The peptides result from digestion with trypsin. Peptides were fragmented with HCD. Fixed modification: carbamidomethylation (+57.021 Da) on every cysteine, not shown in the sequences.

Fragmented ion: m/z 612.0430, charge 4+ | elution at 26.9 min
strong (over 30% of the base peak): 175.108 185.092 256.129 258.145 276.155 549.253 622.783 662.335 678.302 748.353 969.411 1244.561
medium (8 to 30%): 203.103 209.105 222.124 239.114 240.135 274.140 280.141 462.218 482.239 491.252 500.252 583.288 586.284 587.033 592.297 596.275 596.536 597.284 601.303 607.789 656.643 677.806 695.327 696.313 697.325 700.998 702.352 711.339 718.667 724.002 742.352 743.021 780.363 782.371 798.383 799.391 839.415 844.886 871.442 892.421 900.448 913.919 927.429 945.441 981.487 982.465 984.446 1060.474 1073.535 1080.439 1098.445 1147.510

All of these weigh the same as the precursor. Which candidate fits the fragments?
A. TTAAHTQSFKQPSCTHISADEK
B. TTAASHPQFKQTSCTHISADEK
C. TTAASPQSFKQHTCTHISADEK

A, peptide TTAAHTQSFKQPSCTHISADEK. b and y ions matched: 24 for A, 14 for B and 13 for C.

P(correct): 99%
Peak labels:
258.145  y2-H2O
276.155  y2
622.783  y11++
549.253  y5
1244.561  y11
175.108  a2
662.335  y6
678.302  y12-NH3++
185.092  b2-H2O
256.129  b3-H2O
748.353  y20+++
799.391  y7
677.806  y12-H2O++
203.103  b2
601.303  b11++
927.429  b9-H2O
1073.535  b10
724.002  b20+++
592.297  b11-H2O++
945.441  b9
700.998  y18+++
696.313  internal PSCTHI
982.465  y17++
900.448  y8
482.239  b5
711.339  b7
798.383  b8
209.105  internal AH
1060.474  y9
607.789  precursor-NH3++++
280.141  internal AAH
782.371  y7-NH3
780.363  b8-H2O
583.288  b6
892.421  b16++
274.140  b3
1147.510  y10
462.218  y4
239.114  internal HT
742.352  y13-NH3++